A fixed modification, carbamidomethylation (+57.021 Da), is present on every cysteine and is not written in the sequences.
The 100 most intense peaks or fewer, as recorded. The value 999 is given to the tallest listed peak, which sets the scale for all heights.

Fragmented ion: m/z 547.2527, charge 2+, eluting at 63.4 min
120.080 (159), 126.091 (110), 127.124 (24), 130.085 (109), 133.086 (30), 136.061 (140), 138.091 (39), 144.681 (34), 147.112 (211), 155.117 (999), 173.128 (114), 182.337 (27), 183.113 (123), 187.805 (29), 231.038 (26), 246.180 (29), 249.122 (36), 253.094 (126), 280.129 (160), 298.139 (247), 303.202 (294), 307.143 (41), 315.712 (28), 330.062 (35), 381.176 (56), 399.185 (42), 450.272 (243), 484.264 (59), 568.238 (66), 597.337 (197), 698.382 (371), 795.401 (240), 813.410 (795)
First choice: S(+79.97)IDTFFGVK
Reliability: 99%
Not ruled out: none
Formula: C48H73N10O17P
Calculated monoisotopic mass: 1092.4893 Da
Bonds covered: 7 of 8
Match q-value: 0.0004
From protein: Ribonuclease H2 subunit B (RNASEH2B, Q5TBB1)
Stretches of unproven order: S1-I2
Identified fragments:
147.112 → y1 +K
246.180 → y2 +V
303.202 → y3 +G
450.272 → y4 +F
597.337 → y5 +F
698.382 → y6 +T
813.410 → y7 +D
130.085 → y1-17
795.401 → y7-18
183.113 → b2-98
298.139 → b3-98
399.185 → b4-98
253.094 → a2
249.122 → internal-TF
120.080 → immonium F

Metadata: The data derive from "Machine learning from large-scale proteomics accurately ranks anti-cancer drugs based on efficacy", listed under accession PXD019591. Material from Homo sapiens was analysed. Recorded for this sample: material: cancer cell line. The digesting enzyme was trypsin. The peptides were measured on Q Exactive Plus.